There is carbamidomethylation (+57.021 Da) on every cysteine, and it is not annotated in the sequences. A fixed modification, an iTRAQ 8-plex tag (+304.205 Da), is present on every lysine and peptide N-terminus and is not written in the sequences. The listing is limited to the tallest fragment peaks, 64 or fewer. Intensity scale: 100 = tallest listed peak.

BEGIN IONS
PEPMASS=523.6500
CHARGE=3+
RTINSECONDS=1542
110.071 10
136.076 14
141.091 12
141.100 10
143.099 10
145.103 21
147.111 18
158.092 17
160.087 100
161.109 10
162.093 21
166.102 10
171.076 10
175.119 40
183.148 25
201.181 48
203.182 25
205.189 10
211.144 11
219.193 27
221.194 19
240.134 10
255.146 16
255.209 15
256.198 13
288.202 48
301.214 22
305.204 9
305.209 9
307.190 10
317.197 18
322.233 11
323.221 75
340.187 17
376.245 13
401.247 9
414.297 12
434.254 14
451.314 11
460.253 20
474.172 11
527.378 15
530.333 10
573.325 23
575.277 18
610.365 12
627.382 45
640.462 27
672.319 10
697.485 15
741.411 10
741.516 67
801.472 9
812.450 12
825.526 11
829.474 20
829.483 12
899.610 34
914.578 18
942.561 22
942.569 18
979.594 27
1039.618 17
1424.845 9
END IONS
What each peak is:
175.119,y_1 +R
288.202,y_2 +I
530.333,y_4 +IE
627.382,y_5 +P
979.594,y_9
434.254,b_1 +E
829.483,b_5
942.569,b_6 +I
1039.618,b_7 +P
158.092,y_1-NH3
573.325,b_2-NH3
741.411,b_4-NH3
812.450,b_5-NH3
914.578,a_6
240.134,internal PAA
340.187,internal PIE
Candidate peptides:
1. ERPAAIPIEIR: 0.99
Mass error: -4.5 ppm | Share of listed intensity explained: 26% | Backbone bonds with an ion: 7 of 10 | Taxon: Mus musculus

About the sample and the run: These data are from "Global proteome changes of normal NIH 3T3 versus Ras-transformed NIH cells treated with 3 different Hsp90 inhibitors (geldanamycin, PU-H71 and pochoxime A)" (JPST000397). Sample source (organism): Mus musculus. Conditions of this sample: material: cultured fibroblast cells; time: 24 h treatment; medium: DMEM with 10% fetal bovine serum; mixed in run: normal NIH-3T3 and Ras-transformed NIH-3T3 cells treated with vehicle (DMSO), geldanamycin, PU-H71 or pochoxime A. Protease for the digest: trypsin. Spectra from TripleTOF 5600.